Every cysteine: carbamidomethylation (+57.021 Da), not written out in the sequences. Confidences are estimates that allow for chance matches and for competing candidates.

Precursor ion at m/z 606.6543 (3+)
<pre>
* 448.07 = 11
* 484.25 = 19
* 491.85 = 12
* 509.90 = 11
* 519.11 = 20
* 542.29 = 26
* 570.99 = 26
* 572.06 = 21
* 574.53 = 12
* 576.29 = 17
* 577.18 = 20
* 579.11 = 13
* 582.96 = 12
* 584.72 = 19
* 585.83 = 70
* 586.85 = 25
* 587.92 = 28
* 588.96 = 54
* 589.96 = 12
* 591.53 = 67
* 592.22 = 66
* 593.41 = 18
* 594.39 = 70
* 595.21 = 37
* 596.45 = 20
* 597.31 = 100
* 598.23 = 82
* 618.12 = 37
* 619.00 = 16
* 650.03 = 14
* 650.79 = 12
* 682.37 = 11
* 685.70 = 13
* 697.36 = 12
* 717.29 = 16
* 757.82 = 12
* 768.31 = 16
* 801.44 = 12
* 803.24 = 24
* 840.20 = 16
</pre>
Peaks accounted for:
- 448.07: y4
- 519.11: y5 +A
- 618.12: y6 +V
- 717.29: y7 +V
- 582.96: y12^2
- 697.36: y14^2 +TQ
- 803.24: y16^2 +VI
- 685.70: b14^2
- 619.00: y6 isotope
Assignment: IVVITQGSDSTVVAEDGK
Posterior probability: 0.90
Could also be: none
Theoretical neutral mass: 1816.9418 Da; Error: -0.4 ppm; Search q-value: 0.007; Measured neutral mass: 1816.941 Da

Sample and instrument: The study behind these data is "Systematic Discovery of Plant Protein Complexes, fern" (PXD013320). Sampled organism(s): Ceratopteris richardii. Sample details: run type: fraction series; material: frond extract; extract: native extract, size exclusion chromatography. Digest: trypsin. Mass spectrometer used: Orbitrap Fusion. Expect fragment mass errors of up to 0.5 m/z.